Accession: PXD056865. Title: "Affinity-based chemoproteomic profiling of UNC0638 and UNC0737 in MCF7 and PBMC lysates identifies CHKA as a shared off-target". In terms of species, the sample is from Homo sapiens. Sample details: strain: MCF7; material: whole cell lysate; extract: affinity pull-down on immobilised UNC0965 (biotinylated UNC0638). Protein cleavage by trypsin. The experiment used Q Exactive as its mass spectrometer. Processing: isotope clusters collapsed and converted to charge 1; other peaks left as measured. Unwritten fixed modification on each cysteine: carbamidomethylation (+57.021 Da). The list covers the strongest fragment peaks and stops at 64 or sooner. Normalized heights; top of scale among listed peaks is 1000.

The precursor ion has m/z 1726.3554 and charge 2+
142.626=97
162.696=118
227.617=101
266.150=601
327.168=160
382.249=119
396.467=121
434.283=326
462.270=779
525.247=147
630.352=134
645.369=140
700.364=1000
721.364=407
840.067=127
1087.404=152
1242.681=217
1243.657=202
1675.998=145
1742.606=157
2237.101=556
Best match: GAMPPAPVPAGTPAPPGPATMMPDGTLGLTPPTTER
Confidence: low, 60%
Peak labels:
y6	700.364
y12	1242.681
y22	2237.101
b6	525.247
b8	721.364
int(PPA)	266.150
int(PAGT)	327.168
int(PPAPV)	462.270